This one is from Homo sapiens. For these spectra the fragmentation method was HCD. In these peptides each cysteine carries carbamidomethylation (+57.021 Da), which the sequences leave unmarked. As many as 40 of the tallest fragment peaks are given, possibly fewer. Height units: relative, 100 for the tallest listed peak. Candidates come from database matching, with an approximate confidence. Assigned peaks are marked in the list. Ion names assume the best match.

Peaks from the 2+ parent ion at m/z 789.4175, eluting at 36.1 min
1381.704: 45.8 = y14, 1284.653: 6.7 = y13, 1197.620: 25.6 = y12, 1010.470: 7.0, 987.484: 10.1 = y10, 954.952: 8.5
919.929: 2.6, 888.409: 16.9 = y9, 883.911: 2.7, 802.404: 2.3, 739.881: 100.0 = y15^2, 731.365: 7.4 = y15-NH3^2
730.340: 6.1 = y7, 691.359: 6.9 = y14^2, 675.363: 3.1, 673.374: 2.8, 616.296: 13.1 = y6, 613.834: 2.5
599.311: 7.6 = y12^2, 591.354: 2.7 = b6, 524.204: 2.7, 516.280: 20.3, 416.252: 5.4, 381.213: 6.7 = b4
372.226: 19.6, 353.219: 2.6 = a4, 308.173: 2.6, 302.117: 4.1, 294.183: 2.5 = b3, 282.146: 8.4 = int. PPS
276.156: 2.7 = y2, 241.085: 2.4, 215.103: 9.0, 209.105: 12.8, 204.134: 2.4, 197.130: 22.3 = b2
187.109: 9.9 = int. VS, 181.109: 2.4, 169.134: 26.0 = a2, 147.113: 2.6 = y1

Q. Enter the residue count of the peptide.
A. Residue count: 16.

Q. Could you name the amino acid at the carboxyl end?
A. Lysine (K)

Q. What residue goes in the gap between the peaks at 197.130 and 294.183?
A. The gap is 97.053, which matches proline (P), residue mass 97.053.

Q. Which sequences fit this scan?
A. VPPSPLVSANGPGEEK
ID confidence: 0.99